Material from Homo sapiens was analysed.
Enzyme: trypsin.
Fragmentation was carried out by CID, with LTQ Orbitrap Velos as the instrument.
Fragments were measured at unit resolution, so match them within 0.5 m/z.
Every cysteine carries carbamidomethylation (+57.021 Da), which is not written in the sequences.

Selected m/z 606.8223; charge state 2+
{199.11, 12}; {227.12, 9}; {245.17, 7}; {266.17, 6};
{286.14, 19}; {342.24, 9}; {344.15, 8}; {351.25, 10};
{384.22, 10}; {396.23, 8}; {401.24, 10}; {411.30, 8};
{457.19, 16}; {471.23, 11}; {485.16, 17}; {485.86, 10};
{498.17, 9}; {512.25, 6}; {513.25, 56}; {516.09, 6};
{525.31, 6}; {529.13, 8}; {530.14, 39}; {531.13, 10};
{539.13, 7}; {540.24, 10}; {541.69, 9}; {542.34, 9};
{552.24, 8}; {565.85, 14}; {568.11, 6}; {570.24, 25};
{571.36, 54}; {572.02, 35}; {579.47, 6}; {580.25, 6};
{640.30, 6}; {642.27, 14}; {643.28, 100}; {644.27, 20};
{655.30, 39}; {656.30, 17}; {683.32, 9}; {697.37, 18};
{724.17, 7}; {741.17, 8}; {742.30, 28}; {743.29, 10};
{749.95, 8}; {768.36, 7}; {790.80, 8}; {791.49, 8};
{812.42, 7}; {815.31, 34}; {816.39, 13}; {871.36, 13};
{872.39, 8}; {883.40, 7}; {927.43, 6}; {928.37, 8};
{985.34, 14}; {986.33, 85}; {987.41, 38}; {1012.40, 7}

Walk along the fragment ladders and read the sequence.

The precursor, m/z 606.8223 with charge state 2+, has neutral mass 1211.630 Da.

y ions in order from the C-terminus, measured from water plus a proton (19.018):
y? 286.14: +267.12 = unidentified residues
y? 401.24: +115.10 = D
y? 530.14: +128.90 = E
y? 643.28: +113.14 = L/I
y? 742.30: +99.02 = V
y? 871.36: +129.06 = E
y? 986.33: +114.97 = D
MH+ exceeds the last y ion by 226.31, corresponding to a gap that could be E + P, or L/I + L/I

b series from the N-terminal end, starting value H+ (1.007):
b2 227.12: +226.11 = a gap that could be E + P, or L/I + L/I
b3 342.24: +115.12 = D
b4 471.23: +128.99 = E
b5 570.24: +99.01 = V
b6 683.32: +113.08 = L/I
b7 812.42: +129.10 = E
b8 927.43: +115.01 = D
MH+ minus water minus the last b ion: 267.20 = unidentified residues

From these steps alone: <226.11>DEVLED<267.12>. L = Leu or Ile.

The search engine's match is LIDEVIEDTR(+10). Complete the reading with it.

226.11: LI, 226.168 by calculation
267.12: TR(+10), 267.157 by calculation
Its calculated mass is 1211.627 Da, and the precursor gives 1211.630.

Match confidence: 0.99
Fragment matches: [(643.28, "y5"), (986.33, "y8"), (530.14, "y4"), (987.41, "y8 M+1"), (742.30, "y6"), (570.24, "b5"), (644.27, "y5 M+1"), (286.14, "y2"), (871.36, "y7"), (199.11, "a2"), (471.23, "b4"), (531.13, "y4 M+1"), (743.29, "y6 M+1"), (401.24, "y3"), (342.24, "b3"), (683.32, "b6"), (227.12, "b2"), (872.39, "y7 M+1"), (552.24, "b5-18"), (812.42, "b7"), (927.43, "b8"), (512.25, "y4-18")]